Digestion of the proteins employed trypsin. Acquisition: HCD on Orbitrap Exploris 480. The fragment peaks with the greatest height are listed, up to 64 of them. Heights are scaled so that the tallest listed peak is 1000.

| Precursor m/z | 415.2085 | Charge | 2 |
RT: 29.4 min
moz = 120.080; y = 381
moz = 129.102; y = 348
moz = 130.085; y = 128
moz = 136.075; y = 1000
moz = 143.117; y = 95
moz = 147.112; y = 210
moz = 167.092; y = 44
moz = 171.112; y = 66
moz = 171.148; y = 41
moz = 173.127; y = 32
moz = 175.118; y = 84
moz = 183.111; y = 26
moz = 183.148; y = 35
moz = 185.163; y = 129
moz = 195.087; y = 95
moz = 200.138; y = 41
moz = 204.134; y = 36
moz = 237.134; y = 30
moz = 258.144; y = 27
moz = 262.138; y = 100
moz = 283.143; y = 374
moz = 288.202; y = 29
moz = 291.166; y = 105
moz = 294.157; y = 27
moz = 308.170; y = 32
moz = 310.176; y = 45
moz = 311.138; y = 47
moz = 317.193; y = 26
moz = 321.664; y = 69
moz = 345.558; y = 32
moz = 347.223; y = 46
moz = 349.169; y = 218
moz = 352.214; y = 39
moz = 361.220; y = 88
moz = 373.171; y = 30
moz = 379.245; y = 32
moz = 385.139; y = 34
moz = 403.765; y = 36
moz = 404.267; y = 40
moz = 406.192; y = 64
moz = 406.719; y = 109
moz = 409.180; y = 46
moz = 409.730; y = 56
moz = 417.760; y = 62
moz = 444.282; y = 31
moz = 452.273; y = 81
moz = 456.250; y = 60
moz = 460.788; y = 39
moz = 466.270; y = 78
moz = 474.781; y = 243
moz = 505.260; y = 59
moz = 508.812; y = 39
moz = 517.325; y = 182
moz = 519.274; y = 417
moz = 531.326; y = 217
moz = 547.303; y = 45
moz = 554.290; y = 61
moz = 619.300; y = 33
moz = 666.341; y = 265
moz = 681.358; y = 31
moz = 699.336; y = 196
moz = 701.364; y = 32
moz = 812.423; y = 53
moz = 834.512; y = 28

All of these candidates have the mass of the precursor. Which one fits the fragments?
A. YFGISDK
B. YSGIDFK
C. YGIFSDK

A, YFGISDK.

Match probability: 95%
Identified fragments: 120.080 immonium F, 129.102 y1-H2O, 130.085 y1-NH3, 136.075 immonium Y, 143.117 internal GI-CO, 147.112 y1, 171.112 internal GI, 258.144 internal GIS, 262.138 y2, 283.143 a2, 311.138 b2, 349.169 y3, 373.171 internal GISD, 519.274 y5, 666.341 y6